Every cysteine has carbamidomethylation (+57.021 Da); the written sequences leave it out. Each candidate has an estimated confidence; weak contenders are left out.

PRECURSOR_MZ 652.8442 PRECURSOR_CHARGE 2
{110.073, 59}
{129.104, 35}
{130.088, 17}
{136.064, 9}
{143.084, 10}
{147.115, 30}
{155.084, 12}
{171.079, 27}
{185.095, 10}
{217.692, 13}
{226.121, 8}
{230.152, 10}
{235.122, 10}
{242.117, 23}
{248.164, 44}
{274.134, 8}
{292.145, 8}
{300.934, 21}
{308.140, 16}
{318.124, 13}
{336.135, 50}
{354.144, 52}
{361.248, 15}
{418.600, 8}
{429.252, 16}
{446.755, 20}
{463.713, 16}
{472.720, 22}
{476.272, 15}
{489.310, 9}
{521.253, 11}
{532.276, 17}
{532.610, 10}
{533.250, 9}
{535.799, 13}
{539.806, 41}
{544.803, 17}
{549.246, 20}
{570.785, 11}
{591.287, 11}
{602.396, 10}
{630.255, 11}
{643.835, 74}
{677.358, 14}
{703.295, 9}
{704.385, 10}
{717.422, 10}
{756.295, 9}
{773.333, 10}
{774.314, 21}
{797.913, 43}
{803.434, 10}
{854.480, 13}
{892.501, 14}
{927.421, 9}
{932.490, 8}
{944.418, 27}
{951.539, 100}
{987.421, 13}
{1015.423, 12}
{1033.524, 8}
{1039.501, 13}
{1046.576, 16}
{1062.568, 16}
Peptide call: ESHPHDIQITK
ID confidence: very strong, 99%
Next best: none
Mods: none | Calculated monoisotopic mass: 1303.6521 Da | Intensity explained: 53% | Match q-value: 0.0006 | Protein: Inosine-5'-monophosphate dehydrogenase (guaB, A0A1D2KFH5) | Residues: 472-482 | Protein's organism: Brochothrix thermosphacta | Observed mass: 1303.674 Da | Stretches of unproven order: E1-S2
Fragment assignments: 951.54 [y8], 643.84 [prec-18(2+)], 110.07 [imm. H], 354.14 [b3], 336.14 [b3-18], 248.16 [y2], 129.10 [y1-18], 147.12 [y1], 472.72 [b8(2+)], 130.09 [y1-17], 544.80 [y9(2+)], 463.71 [b8-18(2+)], 476.27 [y8(2+)], 361.25 [y3], 1039.50 [b9-18], 854.48 [y7], 535.80 [y9-18(2+)], 570.79 [b10-18(2+)], 704.39 [int. PHDIQI], 230.15 [y2-18], 717.42 [y6], 602.40 [y5], 235.12 [int. HP], 489.31 [y4], 703.30 [b6]

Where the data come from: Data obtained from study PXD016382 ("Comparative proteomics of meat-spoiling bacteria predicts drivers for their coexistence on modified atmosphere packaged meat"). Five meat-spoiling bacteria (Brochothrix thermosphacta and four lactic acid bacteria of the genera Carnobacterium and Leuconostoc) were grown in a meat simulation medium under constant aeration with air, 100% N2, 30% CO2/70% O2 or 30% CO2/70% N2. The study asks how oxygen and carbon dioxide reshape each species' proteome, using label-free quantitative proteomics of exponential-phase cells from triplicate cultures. Conditions of this sample: material: bacterial cells; medium: meat simulation medium; time: exponential growth phase. Enzymatic digestion was performed using trypsin. Spectra were acquired by HCD fragmentation; the instrument was Q Exactive HF-X.